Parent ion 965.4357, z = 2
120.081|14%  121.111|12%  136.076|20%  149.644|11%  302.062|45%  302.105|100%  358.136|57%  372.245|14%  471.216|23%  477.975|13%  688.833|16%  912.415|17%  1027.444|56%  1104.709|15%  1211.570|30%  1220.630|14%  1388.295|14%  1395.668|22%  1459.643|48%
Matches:
* DAGNITM[Oxidation]AIDAYEEC[Carbamidomethyl]LK (prob. 0.90)
Modified residues: oxidation on M7 and carbamidomethylation on C15 | Precursor mass error: +3.8 ppm | Backbone bonds with an ion: 5 of 16 | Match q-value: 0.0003 | Measured neutral mass: 1928.857 Da
Peak assignments: 136.076: imm(Y), 358.136: b4, 471.216: b5, 912.415: y7, 1027.444: y8, 1211.570: y10, 1459.643: y12

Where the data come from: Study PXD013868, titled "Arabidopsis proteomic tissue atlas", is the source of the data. This one is from Arabidopsis thaliana. Conditions of this sample: strain: Columbia-0; genotype: wild type. Proteolysis was carried out with trypsin. Mass spectrometer Q Exactive HF, fragmentation HCD.